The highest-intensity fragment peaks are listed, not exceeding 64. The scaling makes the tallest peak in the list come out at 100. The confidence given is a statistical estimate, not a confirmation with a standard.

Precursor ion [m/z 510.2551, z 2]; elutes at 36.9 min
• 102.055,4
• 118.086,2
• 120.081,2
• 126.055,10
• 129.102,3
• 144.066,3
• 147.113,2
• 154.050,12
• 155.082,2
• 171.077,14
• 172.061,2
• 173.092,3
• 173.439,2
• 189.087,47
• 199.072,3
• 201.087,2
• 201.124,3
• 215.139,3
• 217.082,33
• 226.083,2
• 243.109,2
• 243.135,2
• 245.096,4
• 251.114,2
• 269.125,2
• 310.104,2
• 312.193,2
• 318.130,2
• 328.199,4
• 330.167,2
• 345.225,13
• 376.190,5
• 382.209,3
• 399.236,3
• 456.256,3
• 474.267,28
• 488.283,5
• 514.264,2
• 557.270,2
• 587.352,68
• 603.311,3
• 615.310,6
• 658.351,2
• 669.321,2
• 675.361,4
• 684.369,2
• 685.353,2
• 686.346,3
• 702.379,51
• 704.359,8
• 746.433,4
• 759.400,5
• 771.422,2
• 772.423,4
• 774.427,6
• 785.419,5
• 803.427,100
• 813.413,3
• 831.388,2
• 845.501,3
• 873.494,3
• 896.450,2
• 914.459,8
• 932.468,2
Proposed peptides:
1. SETDLERAV | very high
Elemental formula: C41H70N12O18
Calculated monoisotopic mass: 1018.4931 Da
Share of listed intensity explained: 72%
Source protein: Wolframin (WFS1, O76024)
Protein positions: 168-176
Organism: Homo sapiens
Residues the ladder does not order: none
Ions assigned:
118.086 → y1
345.225 → y3
474.267 → y4
587.352 → y5
702.379 → y6
803.427 → y7
932.468 → y8
217.082 → b2
318.130 → b3
831.388 → b7
328.199 → y3-17
456.256 → y4-18
684.369 → y6-18
685.353 → y6-17
785.419 → y7-18
914.459 → y8-18
199.072 → b2-18
189.087 → a2
215.139 → int LE-28
243.135 → int LE
330.167 → int TDL
399.236 → int LER
514.264 → int DLER
102.055 → immonium E

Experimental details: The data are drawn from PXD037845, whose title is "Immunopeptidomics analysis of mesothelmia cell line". Species: Homo sapiens. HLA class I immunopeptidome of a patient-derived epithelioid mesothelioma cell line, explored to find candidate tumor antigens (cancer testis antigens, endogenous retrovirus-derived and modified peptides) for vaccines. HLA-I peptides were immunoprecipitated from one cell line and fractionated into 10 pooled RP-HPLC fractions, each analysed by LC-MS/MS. No protease digestion was performed before the peptides were measured. Tandem mass spectra were obtained on Orbitrap Fusion.